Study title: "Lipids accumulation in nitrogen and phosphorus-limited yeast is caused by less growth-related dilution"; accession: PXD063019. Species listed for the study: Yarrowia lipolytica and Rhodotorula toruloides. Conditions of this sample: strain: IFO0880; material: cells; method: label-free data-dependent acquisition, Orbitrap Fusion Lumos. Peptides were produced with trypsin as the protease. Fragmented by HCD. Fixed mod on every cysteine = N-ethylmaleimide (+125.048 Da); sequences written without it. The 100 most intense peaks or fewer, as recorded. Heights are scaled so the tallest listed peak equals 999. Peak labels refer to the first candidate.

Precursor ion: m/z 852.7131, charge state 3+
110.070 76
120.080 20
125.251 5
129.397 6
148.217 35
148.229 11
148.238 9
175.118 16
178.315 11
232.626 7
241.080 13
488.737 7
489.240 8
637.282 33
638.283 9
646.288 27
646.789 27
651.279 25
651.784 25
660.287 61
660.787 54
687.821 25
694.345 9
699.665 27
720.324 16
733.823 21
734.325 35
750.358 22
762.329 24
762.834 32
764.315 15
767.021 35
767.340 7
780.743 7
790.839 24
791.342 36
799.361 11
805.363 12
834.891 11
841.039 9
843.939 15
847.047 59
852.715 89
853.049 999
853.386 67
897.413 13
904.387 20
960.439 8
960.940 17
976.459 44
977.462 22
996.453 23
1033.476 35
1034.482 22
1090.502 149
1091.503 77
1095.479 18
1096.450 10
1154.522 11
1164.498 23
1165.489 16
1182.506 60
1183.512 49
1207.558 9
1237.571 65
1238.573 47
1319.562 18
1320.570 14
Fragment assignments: y(1) 175.12; y(5) 637.28; y(6) 750.36; y(8) 976.46; y(8)^2 488.74; y(9) 1033.48; y(10) 1090.50; y(11) 1237.57; y(12)^2 687.82; b(6) 764.32; b(9) 1095.48; b(10) 1182.51; b(11) 1319.56; b(11)^2 660.29; b(12)^2 733.82; b(13)^2 762.33; b(14)^2 790.84; b(17)^2 960.44; b(2)-H2O 241.08; b(10)-H2O 1164.50; b(11)-H2O^2 651.28; b(11)-NH3^2 651.78; precursor-NH3^3 847.05; precursor^3 852.72; Imm-H 110.07; Imm-F 120.08; y(8)^2 isotope 489.24; y(5) isotope 638.28; b(11)^2 isotope 660.79; b(12)^2 isotope 734.33; b(13)^2 isotope 762.83; b(14)^2 isotope 791.34; b(17)^2 isotope 960.94; y(8) isotope 977.46; y(9) isotope 1034.48; y(10) isotope 1091.50; b(10) isotope 1183.51; y(11) isotope 1238.57; b(11) isotope 1320.57
Assignment: (ac)-TDSDFRPSFSHFGGPEIAMMER
Confidence: 90%
PTMs: acetylation on the N-terminus
Elemental formula: C111H162N30O36S2
Theoretical neutral mass: 2555.1209 Da
Matched intensity: 49%
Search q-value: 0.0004
Observed mass: 2555.117 Da
Stretches of unproven order: T1-R6, P7-F9, P15-E16, A18-E21